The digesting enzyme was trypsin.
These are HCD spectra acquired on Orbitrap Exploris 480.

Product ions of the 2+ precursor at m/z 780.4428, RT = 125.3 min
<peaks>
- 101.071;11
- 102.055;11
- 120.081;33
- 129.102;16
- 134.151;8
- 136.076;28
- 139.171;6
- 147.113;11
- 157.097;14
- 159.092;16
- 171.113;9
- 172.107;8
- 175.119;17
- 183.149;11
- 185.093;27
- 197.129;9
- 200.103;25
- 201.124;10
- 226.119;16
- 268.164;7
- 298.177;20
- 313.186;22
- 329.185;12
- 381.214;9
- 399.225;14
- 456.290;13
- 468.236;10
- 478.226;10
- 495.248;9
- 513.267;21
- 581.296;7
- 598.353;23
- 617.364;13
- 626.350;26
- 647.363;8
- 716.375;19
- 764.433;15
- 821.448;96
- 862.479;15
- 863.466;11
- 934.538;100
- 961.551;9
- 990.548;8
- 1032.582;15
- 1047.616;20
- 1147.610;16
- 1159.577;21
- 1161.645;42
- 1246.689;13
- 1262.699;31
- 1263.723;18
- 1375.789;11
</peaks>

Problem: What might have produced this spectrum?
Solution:
1. SPLTNIIGFTDLLR, secure

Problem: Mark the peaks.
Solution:
m/z 175.119: y1
m/z 617.364: y5
m/z 764.433: y6
m/z 821.448: y7
m/z 934.538: y8
m/z 1047.616: y9
m/z 1161.645: y10
m/z 1262.699: y11
m/z 1375.789: y12
m/z 185.093: b2
m/z 298.177: b3
m/z 399.225: b4
m/z 513.267: b5
m/z 626.350: b6
m/z 381.214: b4-H2O
m/z 495.248: b5-H2O
m/z 157.097: a2
m/z 598.353: a6
m/z 171.113: internal IG
m/z 329.185: internal LTN
m/z 120.081: immonium F